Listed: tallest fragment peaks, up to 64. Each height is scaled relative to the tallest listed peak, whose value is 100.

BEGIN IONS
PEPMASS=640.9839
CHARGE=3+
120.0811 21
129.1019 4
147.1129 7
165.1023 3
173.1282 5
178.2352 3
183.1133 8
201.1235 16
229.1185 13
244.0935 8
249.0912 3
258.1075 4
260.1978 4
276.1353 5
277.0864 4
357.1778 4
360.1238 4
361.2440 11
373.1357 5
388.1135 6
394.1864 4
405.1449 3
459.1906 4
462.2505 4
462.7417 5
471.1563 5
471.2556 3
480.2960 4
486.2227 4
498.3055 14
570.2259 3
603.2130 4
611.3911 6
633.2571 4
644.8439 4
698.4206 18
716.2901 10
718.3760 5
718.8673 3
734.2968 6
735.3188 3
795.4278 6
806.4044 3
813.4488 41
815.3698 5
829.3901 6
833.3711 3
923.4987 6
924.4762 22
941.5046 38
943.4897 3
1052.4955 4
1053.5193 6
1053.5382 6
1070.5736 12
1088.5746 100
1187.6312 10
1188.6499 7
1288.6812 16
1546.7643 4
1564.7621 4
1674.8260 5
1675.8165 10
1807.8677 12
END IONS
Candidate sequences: {"LDQEM(+15.99)TVFQDSLHTLK": "99%"}
PTMs: oxidation on M5 | Formula: C83H133N21O29S | Monoisotopic mass: 1919.9299 Da | Precursor mass error: -0.0 ppm | Explained intensity: 85% | Cleavages seen: 15 of 15 | Neutral mass: 1919.930 Da
Fragment assignments: 147.1129 = y1 | 260.1978 = y2 | 361.2440 = y3 | 498.3055 = y4 | 611.3911 = y5 | 698.4206 = y6 | 813.4488 = y7 | 941.5046 = y8 | 471.2556 = y8^2 | 1088.5746 = y9 | 1187.6312 = y10 | 1288.6812 = y11 | 644.8439 = y11^2 | 718.3760 = y12^2 | 1564.7621 = y13 | 1807.8677 = y15 | 229.1185 = b2 | 357.1778 = b3 | 486.2227 = b4 | 633.2571 = b5 | 734.2968 = b6 | 833.3711 = b7 | 129.1019 = y1-H2O | 480.2960 = y4-H2O | 795.4278 = y7-H2O | 923.4987 = y8-H2O | 924.4762 = y8-NH3 | 462.2505 = y8-H2O^2 | 462.7417 = y8-NH3^2 | 1070.5736 = y9-H2O | 1546.7643 = y13-H2O | 1674.8260 = y14-H2O | 1675.8165 = y14-NH3 | 716.2901 = b6-H2O | 815.3698 = b7-H2O | 201.1235 = a2 | 244.0935 = DQ internal | 249.0912 = M(+15.99)T internal | 258.1075 = QE internal | 276.1353 = FQ internal | 277.0864 = EM(+15.99) internal | 373.1357 = DQE internal | 405.1449 = QEM(+15.99) internal | 120.0811 = Imm-F

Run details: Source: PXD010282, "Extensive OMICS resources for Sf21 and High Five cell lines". Species in the dataset: Spodoptera frugiperda and Trichoplusia ni. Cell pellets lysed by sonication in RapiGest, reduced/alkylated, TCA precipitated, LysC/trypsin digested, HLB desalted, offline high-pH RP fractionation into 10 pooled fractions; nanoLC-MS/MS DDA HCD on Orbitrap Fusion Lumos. The enzyme used for digestion was trypsin. Fragment m/z values are singly charged equivalents where a charge could be assigned, and as recorded otherwise.